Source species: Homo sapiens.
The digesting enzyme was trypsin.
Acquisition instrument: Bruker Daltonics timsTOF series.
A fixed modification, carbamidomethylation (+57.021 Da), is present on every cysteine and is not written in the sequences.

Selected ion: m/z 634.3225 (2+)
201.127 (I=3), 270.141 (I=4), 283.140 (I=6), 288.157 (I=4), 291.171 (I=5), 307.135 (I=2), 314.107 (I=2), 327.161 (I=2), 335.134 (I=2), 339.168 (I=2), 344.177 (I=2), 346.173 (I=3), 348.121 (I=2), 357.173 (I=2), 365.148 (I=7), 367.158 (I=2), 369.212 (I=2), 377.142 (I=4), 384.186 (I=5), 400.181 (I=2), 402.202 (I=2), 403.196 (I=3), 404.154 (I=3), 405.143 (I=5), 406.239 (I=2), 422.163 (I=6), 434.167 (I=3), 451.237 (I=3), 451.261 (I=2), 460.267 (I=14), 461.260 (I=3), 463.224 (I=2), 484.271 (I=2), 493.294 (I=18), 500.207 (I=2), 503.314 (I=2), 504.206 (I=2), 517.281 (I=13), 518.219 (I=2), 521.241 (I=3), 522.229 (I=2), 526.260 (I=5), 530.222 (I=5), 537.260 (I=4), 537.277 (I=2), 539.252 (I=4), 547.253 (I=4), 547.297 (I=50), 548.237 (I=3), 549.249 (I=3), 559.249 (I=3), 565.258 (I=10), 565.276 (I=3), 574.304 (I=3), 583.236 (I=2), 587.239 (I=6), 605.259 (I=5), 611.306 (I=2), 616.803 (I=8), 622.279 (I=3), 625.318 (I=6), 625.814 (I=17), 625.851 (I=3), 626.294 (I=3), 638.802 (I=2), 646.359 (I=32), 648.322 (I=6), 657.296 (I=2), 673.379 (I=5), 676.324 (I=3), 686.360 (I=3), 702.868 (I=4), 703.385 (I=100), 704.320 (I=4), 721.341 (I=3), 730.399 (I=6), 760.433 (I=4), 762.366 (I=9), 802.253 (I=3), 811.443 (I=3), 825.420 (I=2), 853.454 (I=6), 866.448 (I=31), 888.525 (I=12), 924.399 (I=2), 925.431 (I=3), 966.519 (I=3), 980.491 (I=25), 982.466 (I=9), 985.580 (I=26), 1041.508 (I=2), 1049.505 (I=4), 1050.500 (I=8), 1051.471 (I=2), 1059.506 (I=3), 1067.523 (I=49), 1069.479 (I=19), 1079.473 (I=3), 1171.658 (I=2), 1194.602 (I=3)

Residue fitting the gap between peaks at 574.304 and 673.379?
Observed 99.075, residue mass 99.068, matched to valine (V).

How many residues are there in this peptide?
Residue count: 11.

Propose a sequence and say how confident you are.
1. SLSSYGVNWVR (0.99)

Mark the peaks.
1067.523 = y(9); 980.491 = y(8); 625.814 = prec-NH3++; 460.267 = y(3); 1050.500 = y(9)-NH3; 625.318 = prec-H2O++; 730.399 = y(6); 673.379 = y(5); 270.141 = b(3)-H2O; 1049.505 = y(9)-H2O; 288.157 = b(3); 201.127 = b(2); 676.324 = b(7)-H2O; 574.304 = y(4); 357.173 = b(4)-H2O